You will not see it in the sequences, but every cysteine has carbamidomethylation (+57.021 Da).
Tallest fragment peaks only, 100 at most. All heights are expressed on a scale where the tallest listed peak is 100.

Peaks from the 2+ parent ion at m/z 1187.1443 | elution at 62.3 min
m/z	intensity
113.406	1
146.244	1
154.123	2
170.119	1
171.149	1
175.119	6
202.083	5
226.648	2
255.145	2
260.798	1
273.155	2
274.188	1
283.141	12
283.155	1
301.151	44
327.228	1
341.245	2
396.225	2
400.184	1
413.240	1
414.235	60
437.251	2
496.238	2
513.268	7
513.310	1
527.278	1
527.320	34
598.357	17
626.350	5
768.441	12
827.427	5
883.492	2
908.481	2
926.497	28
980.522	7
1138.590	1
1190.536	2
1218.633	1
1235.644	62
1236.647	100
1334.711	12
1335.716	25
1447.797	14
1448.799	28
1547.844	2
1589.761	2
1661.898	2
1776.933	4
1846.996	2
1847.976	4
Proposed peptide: (+43.01)-GTVLLADNVIVPGTPDFLAYVR
Conf.: 90%
Modified residues: carbamylation on the N-terminus | Elemental formula: C109H173N27O32 | Calculated monoisotopic mass: 2372.2740 Da | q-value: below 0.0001 | Taxon: Mus musculus | Observed mass: 2372.274 Da | Order taken from the database: G1-T2, D7-N8, G13-T14, P15-D16, F17-A19
Ions assigned: 1235.64 is y11 | 414.24 is b4 | 301.15 is b3 | 527.32 is b5 | 926.50 is b9 | 598.36 is b6 | 1447.80 is y13 | 768.44 is y6 | 283.14 is b3-H2O | 1334.71 is y12 | 980.52 is y8 | 175.12 is y1 | 202.08 is b2 | 827.43 is b8 | 273.16 is a3 | 396.23 is b4-H2O | 437.25 is y3 | 908.48 is b9-H2O | 1138.59 is y10 | 400.18 is ADNV internal | 274.19 is y2 | 413.24 is LLAD internal

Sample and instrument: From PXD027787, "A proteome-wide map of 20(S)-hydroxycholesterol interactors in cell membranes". Material from Mus musculus was analysed. Experimental condition: strain: NIH3T3; material: cell lysate; extract: biotinylated 20(S)-hydroxycholesterol probe pulldown. Enzyme: trypsin. Fragmentation was carried out by HCD.